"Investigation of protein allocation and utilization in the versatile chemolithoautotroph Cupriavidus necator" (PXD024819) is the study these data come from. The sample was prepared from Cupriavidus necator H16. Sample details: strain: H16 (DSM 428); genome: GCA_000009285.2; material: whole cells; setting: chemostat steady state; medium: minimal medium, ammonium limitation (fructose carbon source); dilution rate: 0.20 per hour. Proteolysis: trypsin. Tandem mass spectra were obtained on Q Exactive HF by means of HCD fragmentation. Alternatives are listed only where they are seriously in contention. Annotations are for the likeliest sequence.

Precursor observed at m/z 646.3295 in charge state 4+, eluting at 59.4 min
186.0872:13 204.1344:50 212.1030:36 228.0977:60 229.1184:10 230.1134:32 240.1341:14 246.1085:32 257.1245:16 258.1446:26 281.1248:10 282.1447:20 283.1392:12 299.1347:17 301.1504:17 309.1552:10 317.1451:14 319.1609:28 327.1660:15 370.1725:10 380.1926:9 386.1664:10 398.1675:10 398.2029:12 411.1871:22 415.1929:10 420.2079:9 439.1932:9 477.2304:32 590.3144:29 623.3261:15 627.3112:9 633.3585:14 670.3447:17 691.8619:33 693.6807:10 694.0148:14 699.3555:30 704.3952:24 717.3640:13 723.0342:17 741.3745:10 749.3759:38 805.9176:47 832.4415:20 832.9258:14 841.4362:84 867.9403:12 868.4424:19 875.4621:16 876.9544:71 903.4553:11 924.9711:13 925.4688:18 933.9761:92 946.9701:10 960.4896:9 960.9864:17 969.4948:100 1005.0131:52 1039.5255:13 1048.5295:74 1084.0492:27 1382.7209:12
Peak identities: 969.49 -> y18²⁺; 933.98 -> y17²⁺; 841.44 -> y15²⁺; 1048.53 -> y20²⁺; 876.95 -> y16²⁺; 228.10 -> SSA-H2O internal; 1005.01 -> y19²⁺; 204.13 -> y2; 805.92 -> y14²⁺; 749.38 -> y13²⁺; 691.86 -> y12²⁺; 477.23 -> y5; 230.11 -> y5-H2O²⁺; 246.11 -> SSA internal; 699.36 -> y20³⁺; 590.31 -> y6; 319.16 -> y3; 1084.05 -> y21²⁺; 258.14 -> b3; 868.44 -> y16-NH3²⁺; 925.47 -> y17-NH3²⁺; 723.03 -> y21³⁺; 301.15 -> y3-H2O; 960.99 -> y18-NH3²⁺; 670.34 -> y19³⁺; 257.12 -> AAN internal; 875.46 -> y8; 327.17 -> b4-H2O; 317.15 -> SSAA internal; 240.13 -> b3-H2O; 832.93 -> y15-NH3²⁺; 1039.53 -> y20-H2O²⁺; 924.97 -> y17-H2O²⁺; 186.09 -> AN internal; 1382.72 -> y12; 398.20 -> b5-H2O; 229.12 -> ID internal; 960.49 -> y18-H2O²⁺; 627.31 -> b8-H2O; 420.21 -> y4
Candidate: GLSSAASAANAAIDHVRDWVLGTN(deam)GK
Est. probability: 98%
Competing matches: -
PTMs: deamidation on N24; Chemical formula: C110H176N34O38; Calculated mass: 2581.2885 Da; Precursor mass error: +0.2 ppm; Explained intensity: 79%; Source protein: Malate dehydrogenase (mdh, Q0K8F5); Location: 236-261; Precursor neutral mass: 2581.289 Da